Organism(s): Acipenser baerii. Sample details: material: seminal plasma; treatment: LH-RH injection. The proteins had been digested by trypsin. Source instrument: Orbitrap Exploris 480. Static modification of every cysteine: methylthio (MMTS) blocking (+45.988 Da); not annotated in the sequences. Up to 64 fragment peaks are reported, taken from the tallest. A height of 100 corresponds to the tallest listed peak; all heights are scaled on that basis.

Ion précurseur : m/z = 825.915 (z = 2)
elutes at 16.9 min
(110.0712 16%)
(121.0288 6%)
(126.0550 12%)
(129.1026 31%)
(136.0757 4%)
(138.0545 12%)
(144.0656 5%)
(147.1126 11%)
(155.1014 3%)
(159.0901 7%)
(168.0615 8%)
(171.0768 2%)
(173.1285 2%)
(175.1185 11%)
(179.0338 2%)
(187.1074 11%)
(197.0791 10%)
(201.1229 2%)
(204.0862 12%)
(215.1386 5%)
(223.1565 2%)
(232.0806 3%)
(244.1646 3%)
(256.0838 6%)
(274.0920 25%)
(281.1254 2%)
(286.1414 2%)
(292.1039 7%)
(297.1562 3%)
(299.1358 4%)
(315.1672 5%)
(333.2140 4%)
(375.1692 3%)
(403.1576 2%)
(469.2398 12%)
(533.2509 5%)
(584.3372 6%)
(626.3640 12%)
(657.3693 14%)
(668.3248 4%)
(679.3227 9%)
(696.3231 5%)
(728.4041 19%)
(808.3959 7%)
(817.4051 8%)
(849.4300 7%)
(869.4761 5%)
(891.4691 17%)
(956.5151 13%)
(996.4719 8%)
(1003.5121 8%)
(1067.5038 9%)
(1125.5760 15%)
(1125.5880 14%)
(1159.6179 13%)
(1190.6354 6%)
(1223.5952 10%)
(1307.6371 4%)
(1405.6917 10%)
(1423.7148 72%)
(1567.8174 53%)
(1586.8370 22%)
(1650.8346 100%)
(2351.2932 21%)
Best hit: KADIGVAM[Oxidation]GISGSDVSK - highly likely, 90%
Precursor neutral mass: 1649.815 Da
Annotated peaks:
* 147.1126 = y1
* 333.2140 = y3
* 679.3227 = y7
* 849.4300 = y9
* 996.4719 = y10
* 1067.5038 = y11
* 1223.5952 = y13
* 315.1672 = b3
* 584.3372 = b6
* 129.1026 = y1-18
* 1003.5121 = y11-64
* 297.1562 = b3-18
* 817.4051 = prec-17(2+)
* 1650.8346 = prec